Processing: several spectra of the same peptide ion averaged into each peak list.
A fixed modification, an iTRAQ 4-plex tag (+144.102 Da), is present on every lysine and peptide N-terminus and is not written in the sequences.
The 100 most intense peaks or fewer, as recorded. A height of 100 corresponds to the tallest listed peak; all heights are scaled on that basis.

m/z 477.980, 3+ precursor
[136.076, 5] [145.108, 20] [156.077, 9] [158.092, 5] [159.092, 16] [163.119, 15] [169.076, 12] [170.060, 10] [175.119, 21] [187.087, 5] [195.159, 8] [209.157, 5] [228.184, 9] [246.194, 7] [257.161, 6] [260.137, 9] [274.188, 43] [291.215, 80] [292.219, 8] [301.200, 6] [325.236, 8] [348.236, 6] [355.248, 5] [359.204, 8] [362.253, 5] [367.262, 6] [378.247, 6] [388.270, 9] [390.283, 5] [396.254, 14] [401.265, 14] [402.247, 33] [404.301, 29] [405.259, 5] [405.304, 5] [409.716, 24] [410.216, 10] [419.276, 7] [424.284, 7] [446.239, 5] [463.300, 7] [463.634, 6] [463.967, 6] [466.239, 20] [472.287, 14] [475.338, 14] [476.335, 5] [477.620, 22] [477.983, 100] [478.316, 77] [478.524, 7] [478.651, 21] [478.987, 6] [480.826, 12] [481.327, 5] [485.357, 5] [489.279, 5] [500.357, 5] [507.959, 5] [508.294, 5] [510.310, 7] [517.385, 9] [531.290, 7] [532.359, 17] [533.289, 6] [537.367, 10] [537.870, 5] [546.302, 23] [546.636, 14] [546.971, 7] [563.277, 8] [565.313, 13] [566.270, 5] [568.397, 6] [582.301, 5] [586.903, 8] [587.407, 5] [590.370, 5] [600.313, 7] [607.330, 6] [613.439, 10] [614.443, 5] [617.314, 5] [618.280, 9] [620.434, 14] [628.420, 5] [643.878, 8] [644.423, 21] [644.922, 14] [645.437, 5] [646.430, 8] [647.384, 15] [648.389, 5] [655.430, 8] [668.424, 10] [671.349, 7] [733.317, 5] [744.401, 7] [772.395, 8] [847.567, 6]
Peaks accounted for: 291.215: y1 +K, 620.434: y3 +GK, 367.262: y4^2 +L, 847.567: y5 +N, 424.284: y5^2, 480.826: y6^2 +I, 537.367: y7^2 +L, 586.903: y8^2 +V, 260.137: b1 +D, 359.204: b2 +V, 472.287: b3 +L, 274.188: y1-NH3, 477.983: prec^3, 145.108: whole tag, 292.219: y1+i, 478.316: prec^3+i, 478.651: prec^3+2i, 478.987: prec^3+3i, 481.327: y6^2+i, 537.870: y7^2+i, 587.407: y8^2+i
Likeliest peptide: DVLINLGKK
Posterior probability: 99%
Formula: C57[13C]9H118N15[15N]3O16; Monoisotopic mass: 1430.9186 Da; Share of listed intensity explained: 38%

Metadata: Derived from Plasmodium falciparum. Peptide fragmentation: HCD.